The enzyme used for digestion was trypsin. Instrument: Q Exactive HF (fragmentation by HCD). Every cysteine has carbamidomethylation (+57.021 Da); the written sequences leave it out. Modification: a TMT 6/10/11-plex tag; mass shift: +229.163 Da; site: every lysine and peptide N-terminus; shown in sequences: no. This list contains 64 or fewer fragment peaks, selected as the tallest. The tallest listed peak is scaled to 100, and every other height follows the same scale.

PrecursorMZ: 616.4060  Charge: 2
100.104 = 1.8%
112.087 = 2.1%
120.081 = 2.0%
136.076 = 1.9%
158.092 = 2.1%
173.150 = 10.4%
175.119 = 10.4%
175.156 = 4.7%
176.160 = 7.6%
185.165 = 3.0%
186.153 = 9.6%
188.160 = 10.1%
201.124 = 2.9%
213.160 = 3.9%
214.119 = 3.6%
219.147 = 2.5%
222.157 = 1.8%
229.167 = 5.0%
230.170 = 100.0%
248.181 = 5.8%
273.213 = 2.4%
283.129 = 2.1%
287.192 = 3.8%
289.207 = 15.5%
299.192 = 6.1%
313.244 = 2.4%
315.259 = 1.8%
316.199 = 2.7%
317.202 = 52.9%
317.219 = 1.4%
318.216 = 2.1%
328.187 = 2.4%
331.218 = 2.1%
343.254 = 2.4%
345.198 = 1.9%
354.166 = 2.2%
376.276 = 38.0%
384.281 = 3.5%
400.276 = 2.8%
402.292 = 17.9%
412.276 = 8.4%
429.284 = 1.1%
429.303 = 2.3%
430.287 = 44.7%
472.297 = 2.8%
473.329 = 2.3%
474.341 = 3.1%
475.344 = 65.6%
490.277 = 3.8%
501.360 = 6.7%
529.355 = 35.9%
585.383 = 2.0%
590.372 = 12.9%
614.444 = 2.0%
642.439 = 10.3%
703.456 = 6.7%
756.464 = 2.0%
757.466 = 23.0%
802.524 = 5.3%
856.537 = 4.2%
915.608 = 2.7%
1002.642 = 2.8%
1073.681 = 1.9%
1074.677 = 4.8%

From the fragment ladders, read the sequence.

The neutral mass is 1230.797 Da for the 2+ precursor at m/z 616.4060.

Stepping through the y ions from the C-terminus, beginning from water plus a proton (19.018):
y1 376.276: +357.258 = K(+229.16)
y2 475.344: +99.068 = V
y3 590.372: +115.028 = D
y4 703.456: +113.084 = L/I
y5 802.524: +99.068 = V
y6 915.608: +113.084 = L/I
Remainder from the last y ion to MH+: 316.20 = S with the terminal +229.16

b ladder as read from the N-terminus, with a proton (1.007) as the base:
b1 317.202: +316.195 = S with the terminal +229.16
b2 430.287: +113.085 = L/I
b3 529.355: +99.068 = V
b4 642.439: +113.084 = L/I
b5 757.466: +115.027 = D
b6 856.537: +99.071 = V
Beyond the last b ion, up to the whole peptide (MH+, less water): 357.26 = K(+229.16)

Matched peptide: SIVIDVK. Calculated mass: 1230.795 Da. Note that the steps do not separate L from I.

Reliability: very strong
Annotation: {"376.276": "y1 +K", "475.344": "y2 +V", "590.372": "y3 +D", "703.456": "y4 +I", "802.524": "y5 +V", "915.608": "y6 +I", "317.202": "b1 +S", "430.287": "b2 +I", "529.355": "b3 +V", "642.439": "b4 +I", "757.466": "b5 +D", "856.537": "b6 +V", "412.276": "b2-H2O", "289.207": "a1", "402.292": "a2", "501.360": "a3", "614.444": "a4", "185.165": "int IV-CO", "213.160": "int IV", "328.187": "int VID", "230.170": "cleaved tag"}